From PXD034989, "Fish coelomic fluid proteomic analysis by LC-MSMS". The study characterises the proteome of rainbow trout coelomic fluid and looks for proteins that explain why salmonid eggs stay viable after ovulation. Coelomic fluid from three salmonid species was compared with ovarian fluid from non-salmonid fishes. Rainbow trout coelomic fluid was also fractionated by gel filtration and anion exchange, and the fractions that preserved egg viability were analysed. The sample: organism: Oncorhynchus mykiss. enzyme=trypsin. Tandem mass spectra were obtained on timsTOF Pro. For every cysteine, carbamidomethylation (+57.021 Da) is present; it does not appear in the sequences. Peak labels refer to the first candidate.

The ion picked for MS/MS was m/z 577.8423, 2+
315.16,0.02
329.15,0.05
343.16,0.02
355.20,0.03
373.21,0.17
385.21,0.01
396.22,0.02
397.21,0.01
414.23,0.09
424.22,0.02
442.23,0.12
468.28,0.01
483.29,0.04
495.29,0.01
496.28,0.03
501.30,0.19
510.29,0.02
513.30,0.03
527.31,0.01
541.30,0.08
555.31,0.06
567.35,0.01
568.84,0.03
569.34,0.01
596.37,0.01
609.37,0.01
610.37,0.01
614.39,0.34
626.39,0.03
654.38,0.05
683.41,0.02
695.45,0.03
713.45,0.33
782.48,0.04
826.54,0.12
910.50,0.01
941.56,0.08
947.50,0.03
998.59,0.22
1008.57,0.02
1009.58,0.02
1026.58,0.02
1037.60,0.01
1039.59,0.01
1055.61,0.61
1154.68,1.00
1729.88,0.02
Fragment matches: 373.21 = y3 +PEK, 501.30 = y4 +K, 614.39 = y5 +L, 713.45 = y6 +V, 826.54 = y7 +L, 941.56 = y8 +D, 998.59 = y9 +G, 1055.61 = y10 +G, 329.15 = b4, 442.23 = b5 +L, 541.30 = b6 +V, 654.38 = b7 +L, 782.48 = b8 +K, 1008.57 = b10 +PE, 355.20 = y3-H2O, 483.29 = y4-H2O, 596.37 = y5-H2O, 1037.60 = y10-H2O, 424.22 = b5-H2O, 496.28 = b10-NH3^2, 414.23 = a5, 513.30 = a6, 626.39 = a7, 1154.68 = parent, 343.16 = int(GGDL), 385.21 = int(GDLV), 468.28 = int(LKPE), 1009.58 = b10 isotope
Putative IDs:
#1 VGGDLVLKPEK 0.99
Error: -0.5 ppm
Explained intensity: 91%
Bonds covered: 9 of 10
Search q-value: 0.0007
From protein: Ig-like domain-containing protein (GSONMT00049516001, A0A060XYF3)
Measured neutral mass: 1153.670 Da
Residues the ladder does not order: P9-E10